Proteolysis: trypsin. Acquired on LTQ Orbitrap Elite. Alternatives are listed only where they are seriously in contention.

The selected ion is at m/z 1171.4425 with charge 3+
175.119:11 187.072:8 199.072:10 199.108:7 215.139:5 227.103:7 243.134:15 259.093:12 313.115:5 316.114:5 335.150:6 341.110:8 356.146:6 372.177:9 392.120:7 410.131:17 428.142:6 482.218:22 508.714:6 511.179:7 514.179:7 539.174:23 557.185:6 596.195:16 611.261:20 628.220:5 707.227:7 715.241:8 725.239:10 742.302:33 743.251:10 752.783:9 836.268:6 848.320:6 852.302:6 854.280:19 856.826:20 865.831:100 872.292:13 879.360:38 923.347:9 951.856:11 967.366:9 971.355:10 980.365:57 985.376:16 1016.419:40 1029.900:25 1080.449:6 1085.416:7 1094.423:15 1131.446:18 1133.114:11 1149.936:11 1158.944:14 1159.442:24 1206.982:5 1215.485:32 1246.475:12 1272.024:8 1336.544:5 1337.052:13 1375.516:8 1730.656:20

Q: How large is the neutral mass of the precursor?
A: 3511.306 Da = 3 × (m/z − 1.00728).

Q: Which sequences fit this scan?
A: EDNS[Phospho]EGEEILEEVGGDPEEEDDHHMEFC[Carbamidomethyl]R
Certainty: 99%

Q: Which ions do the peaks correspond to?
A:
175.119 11 y1
187.072 8 int EG
199.072 10 ?
199.108 7 int PE-28
215.139 5 int EI-28
227.103 7 int PE
243.134 15 int EI
259.093 12 int EE
313.115 5 ?
316.114 5 int EGE
335.150 6 y2
341.110 8 b3-18
356.146 6 int PEE
372.177 9 int EEI
392.120 7 ?
410.131 17 ?
428.142 6 b4-98
482.218 22 y3
508.714 6 y7^2
511.179 7 ?
514.179 7 ?
539.174 23 ?
557.185 6 b5-98
596.195 16 ?
611.261 20 y4
628.220 5 ?
707.227 7 ?
715.241 8 int PEEEDD
725.239 10 ?
742.302 33 y5
743.251 10 b7-98
752.783 9 y11^2
836.268 6 ?
848.320 6 ?
852.302 6 ?
854.280 19 ?
856.826 20 y13-18^2
865.831 100 y13^2
872.292 13 b8-98
879.360 38 y6
923.347 9 y14^2
951.856 11 y15^2
967.366 9 ?
971.355 10 y16-18^2
980.365 57 y16^2
985.376 16 b9-98
1016.419 40 y7
1029.900 25 y17^2
1080.449 6 ?
1085.416 7 y18-18^2
1094.423 15 y18^2
1131.446 18 y8
1133.114 11 ?
1149.936 11 y19-18^2
1158.944 14 y19^2
1159.442 24 y19^2 iso1
1206.982 5 y20-17^2
1215.485 32 y20^2
1246.475 12 y9
1272.024 8 y21^2
1336.544 5 y22^2
1337.052 13 y22^2 iso1
1375.516 8 y10
1730.656 20 y13

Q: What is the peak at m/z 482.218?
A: It is y3 at m/z 482.218: the last 3 residues (FCR), charge 1+.

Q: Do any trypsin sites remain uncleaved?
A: There are none.

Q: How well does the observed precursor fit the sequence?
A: The calculated m/z comes out at 1171.4399, for an error of +2.3 ppm.